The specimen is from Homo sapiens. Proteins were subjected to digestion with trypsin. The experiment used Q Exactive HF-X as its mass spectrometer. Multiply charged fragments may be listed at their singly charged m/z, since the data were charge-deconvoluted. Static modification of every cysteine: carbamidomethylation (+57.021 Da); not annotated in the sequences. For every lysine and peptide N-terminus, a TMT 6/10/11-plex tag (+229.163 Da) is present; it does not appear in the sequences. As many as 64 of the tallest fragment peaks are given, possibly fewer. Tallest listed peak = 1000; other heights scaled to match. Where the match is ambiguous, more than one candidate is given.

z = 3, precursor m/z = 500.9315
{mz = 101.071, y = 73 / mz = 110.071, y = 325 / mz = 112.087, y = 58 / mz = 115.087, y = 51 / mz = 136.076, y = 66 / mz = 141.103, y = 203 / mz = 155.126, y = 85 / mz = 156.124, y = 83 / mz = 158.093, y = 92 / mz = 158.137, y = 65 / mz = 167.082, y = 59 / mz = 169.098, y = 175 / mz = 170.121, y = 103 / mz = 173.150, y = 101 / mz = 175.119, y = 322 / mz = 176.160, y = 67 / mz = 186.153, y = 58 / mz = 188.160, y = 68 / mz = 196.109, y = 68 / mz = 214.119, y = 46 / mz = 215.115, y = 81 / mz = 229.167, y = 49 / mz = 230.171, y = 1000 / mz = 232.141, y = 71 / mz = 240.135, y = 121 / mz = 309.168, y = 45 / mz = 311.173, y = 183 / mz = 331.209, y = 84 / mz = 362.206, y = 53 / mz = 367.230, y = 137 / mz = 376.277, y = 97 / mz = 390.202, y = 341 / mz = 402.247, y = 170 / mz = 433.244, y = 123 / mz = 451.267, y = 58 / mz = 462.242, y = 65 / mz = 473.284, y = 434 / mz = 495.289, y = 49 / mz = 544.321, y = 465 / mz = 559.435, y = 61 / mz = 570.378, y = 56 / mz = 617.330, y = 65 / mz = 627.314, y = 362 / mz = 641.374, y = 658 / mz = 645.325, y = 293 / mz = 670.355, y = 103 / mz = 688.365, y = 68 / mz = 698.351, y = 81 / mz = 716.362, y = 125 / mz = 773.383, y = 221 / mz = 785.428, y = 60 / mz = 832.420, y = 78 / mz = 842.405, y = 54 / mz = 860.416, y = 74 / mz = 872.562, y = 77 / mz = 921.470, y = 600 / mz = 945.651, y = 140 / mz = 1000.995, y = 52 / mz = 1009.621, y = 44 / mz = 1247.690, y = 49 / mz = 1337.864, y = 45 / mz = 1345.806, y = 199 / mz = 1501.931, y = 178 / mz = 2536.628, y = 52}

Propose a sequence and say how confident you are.
CAPSAGSPAAAVGR, probability 99%

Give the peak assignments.
- immonium R-17, 112.087
- int AP-28, 141.103
- y1-17, 158.093
- int AP, 169.098
- y1, 175.119
- int AAA, 214.119
- y2-17, 215.115
- tag ion, 230.171
- y2, 232.141
- int PAA, 240.135
- int PAAA, 311.173
- y3, 331.209
- a1, 362.206
- b1, 390.202
- y4, 402.247
- a2, 433.244
- y5, 473.284
- y6, 544.321
- a4, 617.330
- b4-18, 627.314
- y7, 641.374
- b4, 645.325
- a5, 688.365
- b5-18, 698.351
- b5, 716.362
- b6, 773.383
- y9, 785.428
- a7, 832.420
- b7-18, 842.405
- b7, 860.416

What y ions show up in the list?
y1, y2, y3, y4, y5, y6, y7 and y9.

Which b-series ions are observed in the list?
b1, b4, b5, b6 and b7.

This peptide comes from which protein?
7SK snRNA methylphosphate capping enzyme (MEPCE, Q7L2J0), residues 54 to 67.